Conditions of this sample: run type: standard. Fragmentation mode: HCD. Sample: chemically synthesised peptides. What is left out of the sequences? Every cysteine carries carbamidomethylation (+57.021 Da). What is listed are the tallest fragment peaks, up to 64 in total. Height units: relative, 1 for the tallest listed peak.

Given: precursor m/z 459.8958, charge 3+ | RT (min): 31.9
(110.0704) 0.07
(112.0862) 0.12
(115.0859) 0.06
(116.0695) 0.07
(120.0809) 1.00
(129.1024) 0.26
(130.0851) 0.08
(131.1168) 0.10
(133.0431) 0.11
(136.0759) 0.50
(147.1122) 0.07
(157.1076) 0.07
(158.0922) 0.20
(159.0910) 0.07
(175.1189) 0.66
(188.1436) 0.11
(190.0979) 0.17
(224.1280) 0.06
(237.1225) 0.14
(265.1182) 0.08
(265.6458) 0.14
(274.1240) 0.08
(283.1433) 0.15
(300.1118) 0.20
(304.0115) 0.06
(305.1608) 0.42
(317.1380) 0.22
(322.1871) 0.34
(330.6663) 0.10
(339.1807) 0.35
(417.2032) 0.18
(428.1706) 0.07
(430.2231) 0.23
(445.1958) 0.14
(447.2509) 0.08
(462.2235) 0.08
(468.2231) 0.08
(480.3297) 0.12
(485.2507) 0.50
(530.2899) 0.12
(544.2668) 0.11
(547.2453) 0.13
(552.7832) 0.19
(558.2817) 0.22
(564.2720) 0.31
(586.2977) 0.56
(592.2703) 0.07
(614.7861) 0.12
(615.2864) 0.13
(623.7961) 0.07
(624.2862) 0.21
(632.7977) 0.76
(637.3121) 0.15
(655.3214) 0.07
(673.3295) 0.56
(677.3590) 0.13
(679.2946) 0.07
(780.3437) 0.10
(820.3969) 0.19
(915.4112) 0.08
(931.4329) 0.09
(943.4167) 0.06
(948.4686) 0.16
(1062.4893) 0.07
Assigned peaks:
imm(F) 120.08
y9++ 632.80
y1 175.12
y5 673.33
y4 586.30
y3 485.25
imm(Y) 136.08
y2-NH3 305.16
y2 322.19
b3 430.22
b4 558.28
internal CR 317.14
y9-NH3++ 624.29
y1-NH3 158.09
y6 820.40
y8++ 552.78
internal CRQ 445.20
internal TY-CO 237.12
imm(R-NH3) 112.09
a4 530.29
imm(C(cam)) 133.04
y8-NH3++ 544.27
y7-NH3 931.43
y3-NH3 468.22
b2 274.12
internal TY 265.12
y9-H2O++ 623.80
y5-H2O 655.32
y1-H2O 157.11
internal CRQF 592.27
Suggested sequence: LCRQFSTYFR
Confidence: near certain
Modified residues: only the fixed ones
Formula: C62H92N18O16S
Theoretical neutral mass: 1376.6659 Da
Error: -0.3 ppm
Intensity explained: 66%
Bond coverage: 9 of 9
Precursor neutral mass: 1376.666 Da